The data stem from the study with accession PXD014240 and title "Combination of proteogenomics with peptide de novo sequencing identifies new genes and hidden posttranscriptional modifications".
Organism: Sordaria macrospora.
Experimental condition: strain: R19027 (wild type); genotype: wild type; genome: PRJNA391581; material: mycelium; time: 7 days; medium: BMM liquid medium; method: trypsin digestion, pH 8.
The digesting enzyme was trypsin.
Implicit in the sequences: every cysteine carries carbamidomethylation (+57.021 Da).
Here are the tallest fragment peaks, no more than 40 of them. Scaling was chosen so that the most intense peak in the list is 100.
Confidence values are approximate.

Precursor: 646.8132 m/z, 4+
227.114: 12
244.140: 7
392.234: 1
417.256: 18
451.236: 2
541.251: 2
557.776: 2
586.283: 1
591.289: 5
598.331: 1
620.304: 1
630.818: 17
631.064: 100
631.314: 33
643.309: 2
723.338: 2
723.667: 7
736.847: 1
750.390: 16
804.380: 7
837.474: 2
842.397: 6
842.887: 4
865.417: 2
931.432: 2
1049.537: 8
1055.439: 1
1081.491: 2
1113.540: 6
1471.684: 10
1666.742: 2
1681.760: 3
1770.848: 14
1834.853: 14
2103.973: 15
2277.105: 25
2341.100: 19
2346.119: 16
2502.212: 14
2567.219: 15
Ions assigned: 227.114 [b2-NH3]; 244.140 [b2]; 417.256 [y4]; 451.236 [b8^2+]; 598.331 [b6]; 630.818 [precursor-CH4SO^4+]; 723.338 [b19^3+]; 750.390 [y7]; 837.474 [b8-CH4SO]; 842.397 [y15^2+]; 865.417 [y8]; 1113.540 [b10]; 1471.684 [y13]; 1666.742 [y15-NH3]; 1770.848 [b16-CH4SO]; 1834.853 [b16]; 2103.973 [b19-CH4SO]; 2277.105 [y21-CH4SO]; 2341.100 [y21]; 2346.119 [b22-CH4SO]
Likeliest peptide: SRPVSAM[Oxidation]RPDGTYREDFADGGKR, probable, 90%
Calculated mass: 2583.2248 Da; Precursor error: -0.4 ppm; Bond coverage: 7 of 22; Source protein: PWWP domain-containing protein (SMACR_04341, A0A8S9A1I4); Protein's organism: Sordaria macrospora